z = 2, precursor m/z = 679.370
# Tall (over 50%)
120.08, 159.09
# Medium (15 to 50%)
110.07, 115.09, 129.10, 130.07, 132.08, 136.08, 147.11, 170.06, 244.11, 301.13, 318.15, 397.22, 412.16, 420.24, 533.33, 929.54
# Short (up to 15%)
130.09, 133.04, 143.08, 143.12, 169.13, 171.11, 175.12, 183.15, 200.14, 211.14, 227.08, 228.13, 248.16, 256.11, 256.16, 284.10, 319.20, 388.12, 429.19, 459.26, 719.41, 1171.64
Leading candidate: WGGQPLWITATK
Estimated probability: 0.99
Next best: nothing close
Modifications: none | Monoisotopic mass: 1356.7190 Da | Intensity explained: 44% | Bond coverage: 10 of 11 | Species: Homo sapiens | Measured neutral mass: 1356.725 Da
Annotated peaks:
  129.10 y(1)-H2O
  130.09 y(1)-NH3
  147.11 y(1)
  159.09 immonium W
  244.11 b(2)
  248.16 y(2)
  301.13 b(3)
  319.20 y(3)
  397.22 internal-PLW
  420.24 y(4)
  429.19 b(4)
  533.33 y(5)
  719.41 y(6)
  929.54 y(8)
  1171.64 y(11)

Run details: Sample species: Homo sapiens. Precursors were fragmented using HCD.